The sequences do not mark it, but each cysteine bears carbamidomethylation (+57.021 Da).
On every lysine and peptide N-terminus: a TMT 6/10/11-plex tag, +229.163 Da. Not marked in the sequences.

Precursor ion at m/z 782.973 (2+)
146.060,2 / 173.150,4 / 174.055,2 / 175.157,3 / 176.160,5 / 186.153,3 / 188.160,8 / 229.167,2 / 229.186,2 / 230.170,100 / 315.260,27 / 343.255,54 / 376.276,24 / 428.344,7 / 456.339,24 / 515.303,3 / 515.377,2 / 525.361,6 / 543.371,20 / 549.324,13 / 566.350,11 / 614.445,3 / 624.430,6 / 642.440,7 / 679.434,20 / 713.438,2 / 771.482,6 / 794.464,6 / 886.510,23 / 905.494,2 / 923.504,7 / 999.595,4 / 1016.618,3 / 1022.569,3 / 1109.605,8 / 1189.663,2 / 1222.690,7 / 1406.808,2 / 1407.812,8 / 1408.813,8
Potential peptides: {"LISVEDLW(kyn)K": 0.90}
Mods: oxidation to kynurenine on W8 | Monoisotopic mass: 1563.9278 Da | Explained intensity: 87% | Bonds covered: 8 of 8 | From protein: Stromal interaction molecule 1 (Stim1, P70302) | Taxon: Mus musculus | Measured neutral mass: 1563.931 Da | Order not fixed by the main ion series: none
Fragment assignments: 230.17: tag ion | 315.26: a1 | 343.26: b1 | 376.28: y1 | 428.34: a2 | 456.34: b2 | 515.38: a3 | 525.36: b3-H2O | 543.37: b3 | 549.32: y2-NH3 | 566.35: y2 | 614.45: a4 | 624.43: b4-H2O | 642.44: b4 | 679.43: y3 | 771.48: b5 | 794.46: y4 | 886.51: b6 | 905.49: y5-H2O | 923.50: y5 | 999.60: b7 | 1022.57: y6 | 1109.61: y7 | 1189.66: b8 | 1222.69: y8

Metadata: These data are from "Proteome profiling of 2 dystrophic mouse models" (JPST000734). Origin (species): Mus musculus. Recorded for this sample: strain: C57BL/6 background; material: tibialis anterior muscle; health: mixed: healthy and Duchenne muscular dystrophy models; time: 16 weeks of age; multiplexed genotypes: wild type, mdx, mdx52 (3 mice each); fraction: IEF fraction 43. The proteins were cleaved with trypsin. Spectra were recorded on Q Exactive using HCD fragmentation.